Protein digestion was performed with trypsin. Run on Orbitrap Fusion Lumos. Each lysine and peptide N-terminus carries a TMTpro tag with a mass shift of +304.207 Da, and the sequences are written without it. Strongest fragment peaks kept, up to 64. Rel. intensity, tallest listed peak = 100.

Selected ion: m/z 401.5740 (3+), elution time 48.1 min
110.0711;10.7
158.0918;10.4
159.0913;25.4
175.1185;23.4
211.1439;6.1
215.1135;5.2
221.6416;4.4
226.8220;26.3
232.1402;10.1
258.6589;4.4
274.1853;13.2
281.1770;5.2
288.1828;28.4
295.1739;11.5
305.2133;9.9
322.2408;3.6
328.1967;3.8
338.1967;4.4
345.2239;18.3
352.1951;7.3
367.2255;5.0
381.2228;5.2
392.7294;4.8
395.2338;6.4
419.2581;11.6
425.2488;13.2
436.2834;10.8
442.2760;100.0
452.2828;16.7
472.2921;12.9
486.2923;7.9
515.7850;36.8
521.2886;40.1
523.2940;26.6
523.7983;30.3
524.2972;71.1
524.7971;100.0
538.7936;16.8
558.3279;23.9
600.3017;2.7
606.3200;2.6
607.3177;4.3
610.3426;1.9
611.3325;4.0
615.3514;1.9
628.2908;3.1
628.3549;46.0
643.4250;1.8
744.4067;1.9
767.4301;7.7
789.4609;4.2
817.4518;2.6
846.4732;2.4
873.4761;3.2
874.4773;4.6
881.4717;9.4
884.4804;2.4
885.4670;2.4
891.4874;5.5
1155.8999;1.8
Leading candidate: NRWPLGR - very high
Molecular formula: C48[13C]7H88N16[15N]2O12; Calculated mass: 1201.7005 Da; Error: -0.2 ppm; Share of listed intensity explained: 42%; Cleavages seen: 6 of 6; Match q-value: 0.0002; Measured neutral mass: 1201.700 Da; Order not shown by the fragments: none
Explained peaks: y1 = 175.12; y2 = 232.14; y3 = 345.22; y4 = 442.28; y4 2+ = 221.64; y5 = 628.35; y6 2+ = 392.73; b1 = 419.26; b2 2+ = 288.18; b3 2+ = 381.22; b5 2+ = 486.29; y1-NH3 = 158.09; y2-NH3 = 215.11; y3-NH3 = 328.20; y4-NH3 = 425.25; y5-NH3 = 611.33; y6-NH3 = 767.43; b2-NH3 = 558.33; b3-NH3 = 744.41; PL internal = 211.14; imm. W = 159.09; cleaved tag = 305.21